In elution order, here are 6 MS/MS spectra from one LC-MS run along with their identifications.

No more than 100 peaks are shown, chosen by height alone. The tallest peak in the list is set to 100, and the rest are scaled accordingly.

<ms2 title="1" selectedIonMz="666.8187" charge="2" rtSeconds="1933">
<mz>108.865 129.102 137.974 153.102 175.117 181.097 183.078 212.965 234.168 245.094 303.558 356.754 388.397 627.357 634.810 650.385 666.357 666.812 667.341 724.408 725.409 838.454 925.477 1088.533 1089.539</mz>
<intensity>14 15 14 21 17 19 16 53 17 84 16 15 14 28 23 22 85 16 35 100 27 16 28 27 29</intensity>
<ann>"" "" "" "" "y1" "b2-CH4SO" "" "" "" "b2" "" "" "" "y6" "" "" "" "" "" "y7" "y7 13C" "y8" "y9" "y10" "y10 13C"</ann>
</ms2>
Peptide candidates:
1. PM[+15.9949]YSNPPINGAR [good]
Bonds covered: 6 of 11

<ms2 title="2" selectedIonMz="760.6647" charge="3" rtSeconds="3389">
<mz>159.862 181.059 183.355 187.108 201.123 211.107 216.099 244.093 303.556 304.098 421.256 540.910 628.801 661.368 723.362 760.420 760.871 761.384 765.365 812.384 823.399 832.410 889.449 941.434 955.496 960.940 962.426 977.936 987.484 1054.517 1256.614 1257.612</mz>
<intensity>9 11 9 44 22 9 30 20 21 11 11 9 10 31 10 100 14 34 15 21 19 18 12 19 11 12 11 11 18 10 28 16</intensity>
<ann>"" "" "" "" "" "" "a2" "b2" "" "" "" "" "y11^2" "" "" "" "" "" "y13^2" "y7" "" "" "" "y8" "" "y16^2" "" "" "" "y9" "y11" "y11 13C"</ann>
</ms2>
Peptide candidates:
1. NEDDFEC[+71.0371]VTTLEGHENEVK picked at isotope +1 [good]
Bonds covered: 7 of 18

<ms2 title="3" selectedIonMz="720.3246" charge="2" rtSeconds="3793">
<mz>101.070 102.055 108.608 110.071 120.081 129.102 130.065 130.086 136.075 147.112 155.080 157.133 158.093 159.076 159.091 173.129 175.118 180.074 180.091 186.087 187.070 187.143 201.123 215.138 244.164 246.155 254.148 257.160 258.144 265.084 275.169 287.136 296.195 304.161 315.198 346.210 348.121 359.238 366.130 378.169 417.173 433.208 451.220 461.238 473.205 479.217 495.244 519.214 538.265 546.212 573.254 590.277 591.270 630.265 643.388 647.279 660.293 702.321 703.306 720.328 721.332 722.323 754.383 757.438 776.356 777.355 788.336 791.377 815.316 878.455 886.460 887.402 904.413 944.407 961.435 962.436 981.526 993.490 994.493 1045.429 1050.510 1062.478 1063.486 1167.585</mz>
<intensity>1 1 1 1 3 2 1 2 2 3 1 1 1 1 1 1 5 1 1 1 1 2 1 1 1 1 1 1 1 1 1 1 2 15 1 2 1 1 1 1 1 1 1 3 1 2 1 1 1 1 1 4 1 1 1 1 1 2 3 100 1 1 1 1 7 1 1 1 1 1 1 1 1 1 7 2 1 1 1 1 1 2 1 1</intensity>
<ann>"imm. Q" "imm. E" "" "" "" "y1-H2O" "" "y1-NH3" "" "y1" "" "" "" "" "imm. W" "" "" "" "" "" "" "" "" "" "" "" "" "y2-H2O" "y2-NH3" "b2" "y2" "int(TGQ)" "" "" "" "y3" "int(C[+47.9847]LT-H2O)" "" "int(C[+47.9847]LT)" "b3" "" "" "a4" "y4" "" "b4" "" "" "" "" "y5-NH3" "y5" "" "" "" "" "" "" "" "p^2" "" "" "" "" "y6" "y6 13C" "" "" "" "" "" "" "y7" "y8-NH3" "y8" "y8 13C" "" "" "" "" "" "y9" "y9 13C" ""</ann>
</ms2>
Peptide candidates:
1. LC[+47.9847]LTGQWEDAQK [good]
Bonds covered: 10 of 11

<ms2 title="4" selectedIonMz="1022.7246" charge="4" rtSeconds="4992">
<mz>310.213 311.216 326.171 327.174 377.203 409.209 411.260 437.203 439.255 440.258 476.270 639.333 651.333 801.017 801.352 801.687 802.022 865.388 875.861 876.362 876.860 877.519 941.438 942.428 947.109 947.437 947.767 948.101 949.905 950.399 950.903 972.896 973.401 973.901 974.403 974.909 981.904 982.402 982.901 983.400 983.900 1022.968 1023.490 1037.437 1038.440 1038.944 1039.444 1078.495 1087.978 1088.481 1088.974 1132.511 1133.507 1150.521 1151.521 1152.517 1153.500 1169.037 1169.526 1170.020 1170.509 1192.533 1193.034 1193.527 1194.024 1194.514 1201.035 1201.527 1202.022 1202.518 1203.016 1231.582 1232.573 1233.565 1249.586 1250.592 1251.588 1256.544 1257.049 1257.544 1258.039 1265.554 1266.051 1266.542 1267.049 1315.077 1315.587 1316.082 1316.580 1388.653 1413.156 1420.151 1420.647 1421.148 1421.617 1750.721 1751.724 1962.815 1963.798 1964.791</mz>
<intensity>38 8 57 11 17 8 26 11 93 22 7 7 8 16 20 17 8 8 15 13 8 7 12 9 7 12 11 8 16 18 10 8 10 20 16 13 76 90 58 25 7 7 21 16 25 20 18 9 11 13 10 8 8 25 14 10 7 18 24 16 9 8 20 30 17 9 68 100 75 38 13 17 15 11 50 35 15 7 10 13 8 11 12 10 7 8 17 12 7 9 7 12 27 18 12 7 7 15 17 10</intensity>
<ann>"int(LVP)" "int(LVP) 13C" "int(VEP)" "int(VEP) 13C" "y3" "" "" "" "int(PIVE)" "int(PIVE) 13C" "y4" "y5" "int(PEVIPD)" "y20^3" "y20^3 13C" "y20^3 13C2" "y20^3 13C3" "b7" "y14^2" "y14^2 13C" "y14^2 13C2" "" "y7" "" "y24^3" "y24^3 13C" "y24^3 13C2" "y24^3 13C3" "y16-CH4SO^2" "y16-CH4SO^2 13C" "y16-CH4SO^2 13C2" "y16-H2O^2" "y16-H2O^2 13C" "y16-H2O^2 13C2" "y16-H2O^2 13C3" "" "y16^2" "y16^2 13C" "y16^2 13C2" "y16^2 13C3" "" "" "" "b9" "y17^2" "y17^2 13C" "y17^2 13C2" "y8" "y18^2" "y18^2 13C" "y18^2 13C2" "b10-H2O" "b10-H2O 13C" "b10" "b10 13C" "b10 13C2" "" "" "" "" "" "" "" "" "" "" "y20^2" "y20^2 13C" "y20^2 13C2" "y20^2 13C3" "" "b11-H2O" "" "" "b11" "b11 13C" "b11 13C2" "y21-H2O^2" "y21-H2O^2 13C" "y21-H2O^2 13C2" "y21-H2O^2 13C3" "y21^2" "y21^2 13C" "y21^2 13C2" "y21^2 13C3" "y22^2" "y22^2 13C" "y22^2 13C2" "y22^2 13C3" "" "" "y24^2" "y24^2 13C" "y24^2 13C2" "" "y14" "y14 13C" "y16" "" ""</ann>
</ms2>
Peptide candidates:
1. YASIC[+71.0371]QQN[+0.9840]GLVPIVEPEVIPDGSHDM[+15.9949]EHC[+71.0371]QYVTEK [good]
Bonds covered: 16 of 34

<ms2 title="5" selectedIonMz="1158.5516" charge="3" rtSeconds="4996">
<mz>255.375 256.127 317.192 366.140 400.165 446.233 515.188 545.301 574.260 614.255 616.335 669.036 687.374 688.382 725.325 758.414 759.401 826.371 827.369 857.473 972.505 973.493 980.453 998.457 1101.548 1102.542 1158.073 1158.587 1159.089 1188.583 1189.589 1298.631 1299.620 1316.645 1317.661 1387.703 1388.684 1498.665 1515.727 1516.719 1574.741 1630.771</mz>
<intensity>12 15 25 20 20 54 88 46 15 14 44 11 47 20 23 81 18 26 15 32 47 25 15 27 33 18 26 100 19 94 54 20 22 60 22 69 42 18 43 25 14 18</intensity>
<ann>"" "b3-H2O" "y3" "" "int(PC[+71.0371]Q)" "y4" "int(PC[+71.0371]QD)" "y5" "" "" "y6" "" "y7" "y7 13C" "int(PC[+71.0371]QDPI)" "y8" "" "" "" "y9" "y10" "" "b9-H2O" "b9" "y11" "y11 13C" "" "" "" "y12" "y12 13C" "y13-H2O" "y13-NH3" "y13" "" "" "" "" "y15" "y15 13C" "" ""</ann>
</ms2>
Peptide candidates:
1. SSVPC[+71.0371]QDPITGENLASC[+71.0371]LQAQSEDVAAAVEAAR picked at isotope +1 [good]
Bonds covered: 13 of 32

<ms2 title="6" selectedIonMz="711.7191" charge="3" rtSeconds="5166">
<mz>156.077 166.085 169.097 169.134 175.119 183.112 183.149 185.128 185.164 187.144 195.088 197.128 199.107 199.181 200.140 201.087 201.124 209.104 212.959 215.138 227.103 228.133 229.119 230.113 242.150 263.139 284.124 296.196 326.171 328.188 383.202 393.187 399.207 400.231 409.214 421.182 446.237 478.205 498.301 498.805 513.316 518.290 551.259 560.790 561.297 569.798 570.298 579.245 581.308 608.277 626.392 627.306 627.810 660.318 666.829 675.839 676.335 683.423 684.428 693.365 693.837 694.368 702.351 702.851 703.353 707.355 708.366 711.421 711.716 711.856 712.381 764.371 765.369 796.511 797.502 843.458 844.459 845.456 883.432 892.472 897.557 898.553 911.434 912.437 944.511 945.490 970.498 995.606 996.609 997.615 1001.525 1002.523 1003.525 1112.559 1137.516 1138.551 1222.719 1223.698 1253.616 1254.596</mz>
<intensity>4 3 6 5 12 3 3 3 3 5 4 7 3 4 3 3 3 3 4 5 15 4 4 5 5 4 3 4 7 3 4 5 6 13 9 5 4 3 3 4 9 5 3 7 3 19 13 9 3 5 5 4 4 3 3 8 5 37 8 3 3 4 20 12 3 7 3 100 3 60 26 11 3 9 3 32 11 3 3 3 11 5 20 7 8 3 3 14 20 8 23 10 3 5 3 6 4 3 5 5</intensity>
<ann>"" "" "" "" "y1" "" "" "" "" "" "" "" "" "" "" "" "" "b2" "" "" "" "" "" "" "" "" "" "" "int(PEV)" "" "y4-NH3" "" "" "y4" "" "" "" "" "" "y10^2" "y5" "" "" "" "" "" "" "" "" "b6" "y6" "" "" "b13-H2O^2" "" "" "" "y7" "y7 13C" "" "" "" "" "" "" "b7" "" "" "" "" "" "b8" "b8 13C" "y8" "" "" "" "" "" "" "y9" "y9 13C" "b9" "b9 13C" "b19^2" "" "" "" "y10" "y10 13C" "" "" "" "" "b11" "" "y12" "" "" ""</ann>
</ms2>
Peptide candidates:
1. AHAEAQVGFPEVTLGILPGAR [firm]
Bonds covered: 14 of 20
Specificity: one end was not made by the enzyme

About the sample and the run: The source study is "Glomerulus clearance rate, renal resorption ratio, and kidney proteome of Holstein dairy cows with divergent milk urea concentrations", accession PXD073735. The sample originates from Bos taurus. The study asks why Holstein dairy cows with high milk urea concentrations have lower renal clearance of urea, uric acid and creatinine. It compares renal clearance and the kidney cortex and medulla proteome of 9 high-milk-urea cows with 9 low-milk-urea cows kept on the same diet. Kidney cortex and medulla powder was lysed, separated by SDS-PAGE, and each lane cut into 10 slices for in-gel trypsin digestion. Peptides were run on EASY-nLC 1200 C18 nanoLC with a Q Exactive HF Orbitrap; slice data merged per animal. Peptides were produced with trypsin as the protease. The peptides were measured on Q Exactive HF.